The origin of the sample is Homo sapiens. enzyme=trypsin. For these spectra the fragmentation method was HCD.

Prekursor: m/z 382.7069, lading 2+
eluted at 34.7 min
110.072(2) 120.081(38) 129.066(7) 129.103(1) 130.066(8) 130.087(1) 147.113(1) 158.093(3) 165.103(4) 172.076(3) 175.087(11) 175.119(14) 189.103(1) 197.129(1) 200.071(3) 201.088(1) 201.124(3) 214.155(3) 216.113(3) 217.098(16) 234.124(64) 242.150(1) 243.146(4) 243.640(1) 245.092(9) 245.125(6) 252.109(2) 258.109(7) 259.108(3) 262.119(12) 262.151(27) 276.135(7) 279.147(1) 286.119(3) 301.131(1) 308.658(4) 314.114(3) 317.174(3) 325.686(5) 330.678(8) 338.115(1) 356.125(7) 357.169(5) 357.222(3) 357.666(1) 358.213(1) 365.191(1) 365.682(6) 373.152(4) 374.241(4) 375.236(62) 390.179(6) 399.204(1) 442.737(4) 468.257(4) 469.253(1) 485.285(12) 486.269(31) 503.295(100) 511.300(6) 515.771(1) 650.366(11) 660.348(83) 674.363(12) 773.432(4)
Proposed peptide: NFQISR (very strong, 99%)
Monoisotopic mass: 763.3977 Da
Error: +2.0 ppm
Cleavages seen: 5 of 5
Taxon: Homo sapiens
Order not shown by the fragments: none
Peak labels: 120.081 is imm F, 158.093 is y1-NH3, 175.119 is y1, 201.124 is internal-IS, 214.155 is internal-QI-CO, 234.124 is a2, 242.150 is internal-QI, 243.146 is y4-H2O++, 243.640 is y4-NH3++, 245.092 is b2-NH3, 245.125 is y2-NH3, 262.119 is b2, 262.151 is y2, 276.135 is internal-FQ, 317.174 is y5-NH3++, 325.686 is y5++, 357.222 is y3-H2O, 358.213 is y3-NH3, 373.152 is b3-NH3, 375.236 is y3, 390.179 is b3, 485.285 is y4-H2O, 486.269 is y4-NH3, 503.295 is y4, 650.366 is y5